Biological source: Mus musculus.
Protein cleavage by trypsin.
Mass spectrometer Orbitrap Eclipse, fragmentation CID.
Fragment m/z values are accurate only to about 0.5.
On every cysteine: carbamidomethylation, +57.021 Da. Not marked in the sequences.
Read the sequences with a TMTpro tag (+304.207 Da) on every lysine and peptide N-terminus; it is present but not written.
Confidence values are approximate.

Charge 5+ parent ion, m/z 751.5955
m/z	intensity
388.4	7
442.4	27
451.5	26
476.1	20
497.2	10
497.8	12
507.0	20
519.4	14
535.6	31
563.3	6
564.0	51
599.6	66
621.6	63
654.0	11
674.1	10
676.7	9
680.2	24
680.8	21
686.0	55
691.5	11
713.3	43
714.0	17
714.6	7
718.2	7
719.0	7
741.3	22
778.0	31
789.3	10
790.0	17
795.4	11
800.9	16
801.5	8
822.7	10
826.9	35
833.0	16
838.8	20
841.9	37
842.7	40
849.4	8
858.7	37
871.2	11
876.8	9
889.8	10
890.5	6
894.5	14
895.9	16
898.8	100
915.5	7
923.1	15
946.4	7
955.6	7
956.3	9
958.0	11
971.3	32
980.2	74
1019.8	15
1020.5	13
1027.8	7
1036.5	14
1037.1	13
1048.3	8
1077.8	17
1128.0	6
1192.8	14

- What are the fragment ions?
  b10++ at 898.8 | y12++ at 980.2 | y6++ at 621.6 | y7++ at 686.0 | y5++ at 564.0 | b7++ at 713.3 | y10++ at 858.7 | b9++ at 841.9 | y4++ at 535.6 | b8++ at 778.0 | y2++ at 442.4 | y1 at 451.5 | y3++ at 507.0 | b13++ at 1077.8 | y9++ at 800.9 | y11++ at 923.1 | b5 at 894.5 | y13++ at 1036.5 | b15++ at 1192.8 | b12++ at 1020.5 | y13+++ at 691.5 | y12+++ at 654.0 | b11++ at 955.6 | b14++ at 1128.0

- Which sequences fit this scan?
  MEAEEVKEQINEDTEEDGGEKK [99%]

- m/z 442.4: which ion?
  At m/z 442.4: y2++, corresponding to the last 2 residues (KK), charge 2+.

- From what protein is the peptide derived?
  High mobility group nucleosome-binding domain-containing protein 5 (Hmgn5, Q9JL35), residues 92 to 113.

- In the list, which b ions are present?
  b5, b7, b8, b9, b10, b11, b12, b13, b14 and b15.

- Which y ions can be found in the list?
  y1, y2, y3, y4, y5, y6, y7, y9, y10, y11, y12 and y13.